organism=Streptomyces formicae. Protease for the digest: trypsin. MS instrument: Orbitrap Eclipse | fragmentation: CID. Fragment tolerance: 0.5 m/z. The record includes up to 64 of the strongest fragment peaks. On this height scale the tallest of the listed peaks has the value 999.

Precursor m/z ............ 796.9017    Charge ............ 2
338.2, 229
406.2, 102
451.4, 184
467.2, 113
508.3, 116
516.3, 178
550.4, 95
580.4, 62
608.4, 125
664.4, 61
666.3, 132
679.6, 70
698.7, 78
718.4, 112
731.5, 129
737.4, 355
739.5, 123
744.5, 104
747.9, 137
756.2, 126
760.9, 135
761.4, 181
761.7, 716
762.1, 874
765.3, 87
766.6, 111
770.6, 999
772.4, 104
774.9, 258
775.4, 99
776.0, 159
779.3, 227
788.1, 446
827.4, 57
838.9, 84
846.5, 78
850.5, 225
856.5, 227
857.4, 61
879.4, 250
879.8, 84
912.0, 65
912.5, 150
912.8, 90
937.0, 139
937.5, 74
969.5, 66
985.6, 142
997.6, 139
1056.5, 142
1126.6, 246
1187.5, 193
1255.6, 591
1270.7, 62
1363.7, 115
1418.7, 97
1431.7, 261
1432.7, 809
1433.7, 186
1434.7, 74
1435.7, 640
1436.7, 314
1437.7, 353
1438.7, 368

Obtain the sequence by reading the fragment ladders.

The uncharged mass of the precursor at m/z 796.9017 (2+) is 1591.789 Da.

The y ions, taken from the C-terminus, build up from water plus a proton (19.018):
y2 338.2: +319.2 = a gap, perhaps R + Y
y3 467.2: +129.0 = E
y ion 856.5: +389.3 = residues left unassigned
y ion 985.6: +129.1 = E
y ion 1056.5: +70.9 = A
y ion 1187.5: +131.0 = M
From the end of the y ladder to the whole peptide (MH+): 405.3 = T with the terminal +304.21

The b ions, taken from the N-terminus, build up from a proton (1.007):
b1 406.2: +405.2 = T with the terminal +304.21
b3 608.4: +202.2 = a gap, perhaps A + M, or D + S, or T + T
b4 737.4: +129.0 = E
b5 850.5: +113.1 = L/I
b6 997.6: +147.1 = F
b7 1126.6: +129.0 = E
b8 1255.6: +129.0 = E
b9 1418.7: +163.1 = Y
Last b ion to whole peptide (MH+, less water): 156.1 = R

Calculated mass 1591.788 Da; matched peptide [+304.2071]-TMAELFEEYR. The ladders do not distinguish L from I.

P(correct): 0.99
Fragment assignments: 338.2 y2 | 467.2 y3 | 856.5 y6 | 985.6 y7 | 1056.5 y8 | 1187.5 y9 | 406.2 b1 | 608.4 b3 | 737.4 b4 | 850.5 b5 | 997.6 b6 | 1126.6 b7 | 1255.6 b8 | 1418.7 b9 | 580.4 a3 | 969.5 a6 | 788.1 parent-H2O^2 | 857.4 y6 13C